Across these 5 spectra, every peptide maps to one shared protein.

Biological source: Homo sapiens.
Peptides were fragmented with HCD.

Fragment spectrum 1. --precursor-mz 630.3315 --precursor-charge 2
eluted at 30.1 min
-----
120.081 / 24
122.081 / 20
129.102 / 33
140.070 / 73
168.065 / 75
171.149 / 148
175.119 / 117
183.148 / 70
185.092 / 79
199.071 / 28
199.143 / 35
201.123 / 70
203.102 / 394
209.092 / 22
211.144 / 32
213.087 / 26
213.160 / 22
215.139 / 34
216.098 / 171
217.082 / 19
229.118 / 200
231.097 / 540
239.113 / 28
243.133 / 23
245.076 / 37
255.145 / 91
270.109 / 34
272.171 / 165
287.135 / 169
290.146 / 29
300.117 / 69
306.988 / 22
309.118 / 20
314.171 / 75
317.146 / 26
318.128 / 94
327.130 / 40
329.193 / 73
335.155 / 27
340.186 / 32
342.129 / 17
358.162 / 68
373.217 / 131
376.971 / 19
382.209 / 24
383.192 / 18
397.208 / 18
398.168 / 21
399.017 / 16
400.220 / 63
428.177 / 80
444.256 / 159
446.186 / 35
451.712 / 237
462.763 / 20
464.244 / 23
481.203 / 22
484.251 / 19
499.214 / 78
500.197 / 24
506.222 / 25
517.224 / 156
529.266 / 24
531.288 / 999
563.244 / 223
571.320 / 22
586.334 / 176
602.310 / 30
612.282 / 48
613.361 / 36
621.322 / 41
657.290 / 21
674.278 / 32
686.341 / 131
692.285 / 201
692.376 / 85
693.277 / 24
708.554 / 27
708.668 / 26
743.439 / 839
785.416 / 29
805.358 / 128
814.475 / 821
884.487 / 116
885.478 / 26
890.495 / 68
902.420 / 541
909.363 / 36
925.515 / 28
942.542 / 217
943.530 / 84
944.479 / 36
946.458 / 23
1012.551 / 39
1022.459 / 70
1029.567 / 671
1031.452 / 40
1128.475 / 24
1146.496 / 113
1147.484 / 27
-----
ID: TESQALVSATPR, 99%
Peak identities: {"y1+": 175.119, "int(ES-H2O)": 199.071, "a2+": 203.102, "b2-H2O+": 213.087, "int(LV)": 213.160, "int(SQ)": 216.098, "int(ES)": 217.082, "b2+": 231.097, "y2-NH3+": 255.145, "y2+": 272.171, "int(SQA)": 287.135, "b3-H2O+": 300.117, "b3+": 318.128, "y3+": 373.217, "int(SQAL)": 400.220, "b4-H2O+": 428.177, "y4+": 444.256, "b4+": 446.186, "y9-H2O++": 462.763, "b5-H2O+": 499.214, "b5-NH3+": 500.197, "b5+": 517.224, "y5+": 531.288, "p-H2O++": 621.322, "y7+": 743.439, "y8+": 814.475, "y9-NH3+": 925.515, "y9+": 942.542, "y10+": 1029.567}

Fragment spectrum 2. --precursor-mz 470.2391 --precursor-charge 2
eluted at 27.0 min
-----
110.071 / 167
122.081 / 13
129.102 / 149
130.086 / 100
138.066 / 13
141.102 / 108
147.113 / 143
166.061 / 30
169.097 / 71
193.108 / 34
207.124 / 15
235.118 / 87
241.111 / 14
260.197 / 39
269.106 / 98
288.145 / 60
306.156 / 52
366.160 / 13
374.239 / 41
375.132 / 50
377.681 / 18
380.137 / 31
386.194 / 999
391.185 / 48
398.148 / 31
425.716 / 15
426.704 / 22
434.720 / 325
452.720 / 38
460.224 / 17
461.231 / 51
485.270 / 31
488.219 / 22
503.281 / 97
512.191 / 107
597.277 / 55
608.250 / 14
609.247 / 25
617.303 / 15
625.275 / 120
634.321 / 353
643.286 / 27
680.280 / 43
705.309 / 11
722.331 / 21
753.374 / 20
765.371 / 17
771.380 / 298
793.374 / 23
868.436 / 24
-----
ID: APHMENLK, 99%
Peak identities: {"imm H": 110.071, "y1-H2O+": 129.102, "y1-NH3+": 130.086, "a2+": 141.102, "y1+": 147.113, "b2+": 169.097, "int(PH-CO)": 207.124, "int(PH)": 235.118, "int(HM-CO)": 241.111, "y2+": 260.197, "int(HM)": 269.106, "b3-H2O+": 288.145, "b3+": 306.156, "int(PHM)": 366.160, "y3+": 374.239, "int(MEN)": 375.132, "y6-NH3++": 377.681, "int(HME-H2O)": 380.137, "y6++": 386.194, "int(HME)": 398.148, "y7-H2O++": 425.716, "y7++": 434.720, "p-H2O++": 461.231, "y4-H2O+": 485.270, "int(MENL)": 488.219, "y4+": 503.281, "int(HMEN)": 512.191, "int(PHMEN)": 609.247, "y5+": 634.321, "b6+": 680.280, "int(PHMENL)": 722.331, "y6-H2O+": 753.374, "y6+": 771.380, "y7+": 868.436}

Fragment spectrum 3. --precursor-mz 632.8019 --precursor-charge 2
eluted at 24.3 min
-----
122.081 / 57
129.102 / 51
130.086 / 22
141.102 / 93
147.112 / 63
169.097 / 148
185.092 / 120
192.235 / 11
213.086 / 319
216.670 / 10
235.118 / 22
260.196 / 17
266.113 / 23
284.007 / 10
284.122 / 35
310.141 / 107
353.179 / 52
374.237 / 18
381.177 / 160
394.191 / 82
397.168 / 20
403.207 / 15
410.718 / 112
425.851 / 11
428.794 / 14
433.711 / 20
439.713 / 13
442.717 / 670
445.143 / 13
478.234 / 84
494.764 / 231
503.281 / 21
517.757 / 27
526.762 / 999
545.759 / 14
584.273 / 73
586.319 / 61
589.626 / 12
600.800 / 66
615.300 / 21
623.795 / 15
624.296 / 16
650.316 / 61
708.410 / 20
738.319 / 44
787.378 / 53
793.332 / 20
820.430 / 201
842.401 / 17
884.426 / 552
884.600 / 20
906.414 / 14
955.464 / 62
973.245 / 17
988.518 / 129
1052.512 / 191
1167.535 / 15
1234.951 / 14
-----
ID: PDPAPHM(+15.99)ENLK, 99%
Peak identities: {"y1-H2O+": 129.102, "y1-NH3+": 130.086, "int(PA-CO)": 141.102, "y1+": 147.112, "int(PA)": 169.097, "a2+": 185.092, "b2+": 213.086, "int(PH)": 235.118, "y2+": 260.196, "int(DPA)": 284.122, "b3+": 310.141, "a4+": 353.179, "y3+": 374.237, "b4+": 381.177, "y6++": 394.191, "int(PAPH)": 403.207, "y7-CH4SO++": 410.718, "y7-H2O++": 433.711, "y7++": 442.717, "y9-CH4SO++": 494.764, "y4+": 503.281, "y9-H2O++": 517.757, "y9++": 526.762, "y10++": 584.273, "y5-CH4SO+": 586.319, "p-CH4SO++": 600.800, "p-H2O++": 623.795, "p-H2O++ isotope": 624.296, "y5+": 650.316, "int(PHM(+15.99)ENL)": 738.319, "y6+": 787.378, "y7-CH4SO+": 820.430, "y7+": 884.426, "y8+": 955.464, "y9-CH4SO+": 988.518, "y9+": 1052.512, "y10+": 1167.535}

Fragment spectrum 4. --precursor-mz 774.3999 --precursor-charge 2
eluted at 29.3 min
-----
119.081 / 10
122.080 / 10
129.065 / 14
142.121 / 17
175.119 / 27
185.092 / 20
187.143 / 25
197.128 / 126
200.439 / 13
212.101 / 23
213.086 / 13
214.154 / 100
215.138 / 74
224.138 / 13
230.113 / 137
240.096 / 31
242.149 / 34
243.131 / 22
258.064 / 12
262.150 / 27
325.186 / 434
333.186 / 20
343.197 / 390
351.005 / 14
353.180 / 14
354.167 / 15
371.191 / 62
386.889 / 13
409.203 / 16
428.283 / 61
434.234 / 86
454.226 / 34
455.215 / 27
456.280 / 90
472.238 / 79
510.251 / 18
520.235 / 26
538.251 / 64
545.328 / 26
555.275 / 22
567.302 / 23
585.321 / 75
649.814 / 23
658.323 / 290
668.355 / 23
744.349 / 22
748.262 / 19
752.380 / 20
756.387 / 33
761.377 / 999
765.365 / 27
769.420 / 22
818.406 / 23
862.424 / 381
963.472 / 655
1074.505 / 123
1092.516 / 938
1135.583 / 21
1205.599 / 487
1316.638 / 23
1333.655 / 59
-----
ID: ITQIETTPTETASR, 99%
Peak identities: {"y1+": 175.119, "a2+": 187.143, "b2-H2O+": 197.128, "int(TQ-H2O)": 212.101, "int(QI-CO)": 214.154, "b2+": 215.138, "int(TQ)": 230.113, "int(QI)": 242.149, "int(IE)": 243.131, "y2+": 262.150, "b3-H2O+": 325.186, "y3+": 333.186, "b3+": 343.197, "int(QIE-H2O)": 353.180, "int(QIE)": 371.191, "a4+": 428.283, "y4+": 434.234, "b4+": 456.280, "int(TQIE)": 472.238, "y10-NH3++": 538.251, "b5+": 585.321, "y12-H2O++": 658.323, "b6-H2O+": 668.355, "y7-NH3+": 744.349, "y7+": 761.377, "y8+": 862.424, "y9+": 963.472, "y10-H2O+": 1074.505, "y10+": 1092.516, "y11+": 1205.599, "y12-NH3+": 1316.638, "y12+": 1333.655}

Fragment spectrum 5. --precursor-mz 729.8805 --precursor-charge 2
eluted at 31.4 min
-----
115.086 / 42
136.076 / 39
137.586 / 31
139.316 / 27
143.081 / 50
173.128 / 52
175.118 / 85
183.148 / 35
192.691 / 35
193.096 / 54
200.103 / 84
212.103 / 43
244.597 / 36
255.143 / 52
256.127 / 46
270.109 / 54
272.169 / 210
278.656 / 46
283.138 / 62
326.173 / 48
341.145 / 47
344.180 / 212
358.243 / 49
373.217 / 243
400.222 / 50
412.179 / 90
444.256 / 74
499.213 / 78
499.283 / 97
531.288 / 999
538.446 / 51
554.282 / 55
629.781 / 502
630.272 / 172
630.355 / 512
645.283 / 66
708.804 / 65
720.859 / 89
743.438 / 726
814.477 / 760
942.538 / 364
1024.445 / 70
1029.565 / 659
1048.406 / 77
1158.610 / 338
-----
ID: AAGTESQALVSATPR, 99%
Peak identities: {"a2+": 115.086, "b2+": 143.081, "y1+": 175.118, "b3+": 200.103, "y2-NH3+": 255.143, "y2+": 272.169, "b4-H2O+": 283.138, "y3+": 373.217, "int(SQAL)": 400.222, "b5-H2O+": 412.179, "y4+": 444.256, "b6-H2O+": 499.213, "y5+": 531.288, "y6+": 630.355, "b7+": 645.283, "y7+": 743.438, "y8+": 814.477, "y9+": 942.538, "y10+": 1029.565, "y11+": 1158.610}

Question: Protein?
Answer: Kinetochore-associated protein NSL1 homolog (NSL1, Q96IY1).

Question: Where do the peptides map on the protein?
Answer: AAGTESQALVSATPR (19-33), TESQALVSATPR (22-33), PDPAPHMENLK (164-174), APHMENLK (167-174), ITQIETTPTETASR (236-249).

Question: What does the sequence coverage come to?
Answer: 14% of the sequence (40 out of 281 residues).